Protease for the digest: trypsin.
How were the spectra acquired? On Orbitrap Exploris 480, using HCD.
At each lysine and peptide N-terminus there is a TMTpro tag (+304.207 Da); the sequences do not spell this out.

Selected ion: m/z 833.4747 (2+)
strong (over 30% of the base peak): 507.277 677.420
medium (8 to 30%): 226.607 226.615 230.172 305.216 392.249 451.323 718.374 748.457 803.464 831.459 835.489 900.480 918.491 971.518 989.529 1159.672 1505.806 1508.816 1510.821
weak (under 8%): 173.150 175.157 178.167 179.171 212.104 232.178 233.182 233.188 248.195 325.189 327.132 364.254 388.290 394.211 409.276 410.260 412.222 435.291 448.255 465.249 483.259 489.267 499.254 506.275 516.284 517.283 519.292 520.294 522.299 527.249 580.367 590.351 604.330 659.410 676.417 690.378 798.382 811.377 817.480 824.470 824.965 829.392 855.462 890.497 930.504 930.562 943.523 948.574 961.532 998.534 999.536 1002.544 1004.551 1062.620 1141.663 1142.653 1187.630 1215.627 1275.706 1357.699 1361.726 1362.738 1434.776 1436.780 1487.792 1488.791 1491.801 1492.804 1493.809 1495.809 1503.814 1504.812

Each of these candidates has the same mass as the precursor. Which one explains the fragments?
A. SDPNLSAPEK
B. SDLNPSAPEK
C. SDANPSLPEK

Candidate A.

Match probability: 0.99
Assignments: 451.323 (y1), 580.367 (y2), 677.420 (y3), 748.457 (y4), 835.489 (y5), 948.574 (y6), 1062.620 (y7), 1159.672 (y8), 392.249 (b1), 507.277 (b2), 604.330 (b3), 718.374 (b4), 831.459 (b5), 918.491 (b6), 989.529 (b7), 1215.627 (b9), 659.410 (y3-H2O), 817.480 (y5-H2O), 930.562 (y6-H2O), 1141.663 (y8-H2O), 1142.653 (y8-NH3), 489.267 (b2-H2O), 900.480 (b6-H2O), 971.518 (b7-H2O), 364.254 (a1), 690.378 (a4), 803.464 (a5), 890.497 (a6), 961.532 (a7), 1187.630 (a9), 824.470 (p-H2O++), 824.965 (p-NH3++), 212.104 (int(PN)), 325.189 (int(PNL)), 327.132 (int(DPN)), 412.222 (int(PNLS)), 483.259 (int(PNLSA)), 305.216 (whole tag)